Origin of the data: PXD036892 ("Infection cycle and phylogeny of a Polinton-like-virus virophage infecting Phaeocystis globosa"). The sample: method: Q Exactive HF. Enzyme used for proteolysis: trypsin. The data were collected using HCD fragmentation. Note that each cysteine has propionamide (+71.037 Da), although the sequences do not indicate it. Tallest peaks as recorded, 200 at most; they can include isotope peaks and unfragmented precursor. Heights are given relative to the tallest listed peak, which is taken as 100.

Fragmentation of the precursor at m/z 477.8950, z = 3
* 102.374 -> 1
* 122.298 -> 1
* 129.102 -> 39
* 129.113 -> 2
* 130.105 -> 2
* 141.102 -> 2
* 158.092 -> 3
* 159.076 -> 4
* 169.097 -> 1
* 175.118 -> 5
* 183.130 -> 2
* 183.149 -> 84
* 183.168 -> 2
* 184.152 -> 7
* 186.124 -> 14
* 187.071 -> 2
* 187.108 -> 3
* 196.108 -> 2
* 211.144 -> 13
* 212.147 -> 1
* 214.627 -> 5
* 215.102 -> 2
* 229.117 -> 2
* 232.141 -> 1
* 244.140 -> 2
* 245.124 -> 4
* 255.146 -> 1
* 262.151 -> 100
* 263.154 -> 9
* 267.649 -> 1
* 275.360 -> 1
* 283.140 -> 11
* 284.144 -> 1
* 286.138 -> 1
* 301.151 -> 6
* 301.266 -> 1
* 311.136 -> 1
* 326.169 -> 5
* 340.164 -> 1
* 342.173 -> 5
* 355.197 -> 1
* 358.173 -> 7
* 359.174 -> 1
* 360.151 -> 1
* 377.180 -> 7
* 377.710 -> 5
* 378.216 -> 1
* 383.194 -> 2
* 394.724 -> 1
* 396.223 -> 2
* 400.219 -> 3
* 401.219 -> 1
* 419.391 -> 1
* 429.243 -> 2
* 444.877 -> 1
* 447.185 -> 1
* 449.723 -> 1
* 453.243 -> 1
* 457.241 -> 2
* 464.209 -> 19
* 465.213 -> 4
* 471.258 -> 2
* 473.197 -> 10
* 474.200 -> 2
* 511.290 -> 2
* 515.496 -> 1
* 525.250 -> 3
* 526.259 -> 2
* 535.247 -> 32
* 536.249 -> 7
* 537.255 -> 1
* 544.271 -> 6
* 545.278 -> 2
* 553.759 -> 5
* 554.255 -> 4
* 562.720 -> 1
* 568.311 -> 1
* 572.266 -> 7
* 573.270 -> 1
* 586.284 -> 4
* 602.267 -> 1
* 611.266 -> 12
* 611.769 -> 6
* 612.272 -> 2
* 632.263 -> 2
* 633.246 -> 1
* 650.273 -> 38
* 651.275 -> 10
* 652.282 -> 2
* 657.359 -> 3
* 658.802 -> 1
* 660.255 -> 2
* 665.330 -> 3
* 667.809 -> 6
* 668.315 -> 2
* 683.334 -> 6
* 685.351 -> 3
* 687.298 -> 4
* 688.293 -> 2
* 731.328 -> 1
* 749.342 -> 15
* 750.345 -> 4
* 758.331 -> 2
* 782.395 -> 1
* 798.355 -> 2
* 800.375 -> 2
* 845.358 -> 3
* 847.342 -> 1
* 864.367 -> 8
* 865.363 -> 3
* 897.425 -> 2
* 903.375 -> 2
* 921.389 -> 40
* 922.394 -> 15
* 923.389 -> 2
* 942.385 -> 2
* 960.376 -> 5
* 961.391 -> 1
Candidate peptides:
#1 PIDGKGDVDASDSR (confidence 99%)
Mods: none | Formula: C57H94N18O25 | Error: -0.4 ppm | Cleavages seen: 13 of 13 | Residues the ladder does not order: none
Peak identities: 175.118 = y1, 262.151 = y2, 377.180 = y3, 464.209 = y4, 535.247 = y5, 650.273 = y6, 749.342 = y7, 864.367 = y8, 921.389 = y9, 525.250 = y10^2+, 553.759 = y11^2+, 611.266 = y12^2+, 667.809 = y13^2+, 211.144 = b2, 326.169 = b3, 383.194 = b4, 511.290 = b5, 568.311 = b6, 683.334 = b7, 342.173 = b7^2+, 782.395 = b8, 897.425 = b9, 158.092 = y1-NH3, 244.140 = y2-H2O, 245.124 = y2-NH3, 360.151 = y3-NH3, 447.185 = y4-NH3, 632.263 = y6-H2O, 633.246 = y6-NH3, 731.328 = y7-H2O, 847.342 = y8-NH3, 903.375 = y9-H2O, 602.267 = y12-H2O^2+, 658.802 = y13-H2O^2+, 665.330 = b7-H2O, 183.149 = a2, 355.197 = a4, 159.076 = int AS, 186.124 = int GK, 187.071 = int DA, 187.108 = int DV-CO, 215.102 = int DV, 229.117 = int ID, 286.138 = int IDG, 301.151 = int DGK, 358.173 = int DGKG, 400.219 = int KGDV, 129.113 = immonium R, 184.152 = a2 isotope, 212.147 = b2 isotope, 263.154 = y2 isotope, 359.174 = int DGKG isotope, 401.219 = int KGDV isotope, 465.213 = y4 isotope, 536.249 = y5 isotope, 537.255 = y5 2nd isotope, 611.769 = y12^2+ isotope, 612.272 = y12^2+ 2nd isotope, 651.275 = y6 isotope, 652.282 = y6 2nd isotope, 668.315 = y13^2+ isotope, 750.345 = y7 isotope, 865.363 = y8 isotope, 922.394 = y9 isotope